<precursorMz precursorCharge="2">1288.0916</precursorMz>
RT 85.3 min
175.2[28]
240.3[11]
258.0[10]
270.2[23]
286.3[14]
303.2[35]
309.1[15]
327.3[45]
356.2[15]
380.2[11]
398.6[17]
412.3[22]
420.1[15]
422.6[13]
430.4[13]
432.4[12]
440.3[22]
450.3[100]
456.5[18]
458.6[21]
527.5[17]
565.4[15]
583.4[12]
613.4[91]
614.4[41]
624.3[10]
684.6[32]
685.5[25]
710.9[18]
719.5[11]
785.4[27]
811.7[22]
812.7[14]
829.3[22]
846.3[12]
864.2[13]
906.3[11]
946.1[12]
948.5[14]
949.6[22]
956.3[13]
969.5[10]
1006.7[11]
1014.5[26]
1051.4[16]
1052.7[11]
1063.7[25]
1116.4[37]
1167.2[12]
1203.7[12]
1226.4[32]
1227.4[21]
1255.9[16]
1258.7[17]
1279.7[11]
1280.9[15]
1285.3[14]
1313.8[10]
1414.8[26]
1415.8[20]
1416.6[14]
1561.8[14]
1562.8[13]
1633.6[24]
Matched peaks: 175.2 y1, 303.2 y2, 450.3 y3, 613.4 y4, 684.6 y5, 785.4 y6, 948.5 y7, 1063.7 y8, 1226.4 y9, 1313.8 y10, 1414.8 y11, 1561.8 y12, 1116.4 y19(2+), 258.0 b3, 829.3 b9, 1014.5 b11, 240.3 b3-18, 327.3 b4-18, 440.3 b5-18, 430.4 a5, 614.4 y4 iso1, 1227.4 y9 iso1, 1415.8 y11 iso1, 1562.8 y12 iso1
Sequence: AVSSLGGQENAFTSYDYTAYFQR 99%
Mods: none
Molecular formula: C115H163N29O39
Monoisotopic mass: 2574.1663 Da
Precursor mass error: +0.9 ppm
Share of listed intensity explained: 54%
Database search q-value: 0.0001
Precursor neutral mass: 2574.169 Da
Residues the ladder does not order: A1-S3, L5-E9, N10-A11

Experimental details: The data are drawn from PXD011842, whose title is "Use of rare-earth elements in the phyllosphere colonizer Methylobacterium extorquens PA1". Organism: Methylorubrum extorquens PA1. Experimental condition: strain: PA1; material: bacterial cells. The peptides result from digestion with trypsin. Fragment spectra were generated by HCD and measured on Orbitrap Fusion. Fragment m/z values are accurate only to about 0.5.